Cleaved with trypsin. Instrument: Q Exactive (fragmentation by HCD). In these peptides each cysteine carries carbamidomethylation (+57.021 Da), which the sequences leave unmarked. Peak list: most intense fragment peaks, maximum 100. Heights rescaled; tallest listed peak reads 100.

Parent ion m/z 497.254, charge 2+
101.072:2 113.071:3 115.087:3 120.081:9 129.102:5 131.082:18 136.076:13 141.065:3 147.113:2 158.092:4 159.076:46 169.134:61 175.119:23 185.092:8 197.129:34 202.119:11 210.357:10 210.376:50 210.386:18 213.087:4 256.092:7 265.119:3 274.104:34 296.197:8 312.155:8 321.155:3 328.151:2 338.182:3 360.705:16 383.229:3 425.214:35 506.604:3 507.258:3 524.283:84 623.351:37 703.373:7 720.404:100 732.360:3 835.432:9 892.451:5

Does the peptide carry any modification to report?
The answer is no.

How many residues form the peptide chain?
The peptide is 9 residues long.

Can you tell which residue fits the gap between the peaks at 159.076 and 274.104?
The separation is 115.028, consistent with aspartate (D) at residue mass 115.027.

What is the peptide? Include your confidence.
TGDPVVSYR
Posterior probability: 0.99
Lower-ranked matches: -

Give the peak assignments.
  175.12 y1
  338.18 y2
  425.21 y3
  524.28 y4
  623.35 y5
  720.40 y6
  360.71 y6^2
  835.43 y7
  892.45 y8
  159.08 b2
  274.10 b3
  158.09 y1-17
  321.16 y2-17
  507.26 y4-17
  703.37 y6-17
  141.07 b2-18
  256.09 b3-18
  131.08 a2
  169.13 internal PV-28
  185.09 internal DP-28
  197.13 internal PV
  213.09 internal DP
  296.20 internal PVV
  312.16 internal DPV
  383.23 internal PVVS
  136.08 immonium Y

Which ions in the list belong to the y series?
y1, y2, y3, y4, y5, y6, y7 and y8.

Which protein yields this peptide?
Tr-type G domain-containing protein (A0A1I8GCB3), residues 563 to 571; the same sequence is also encoded elsewhere (other genes: 9).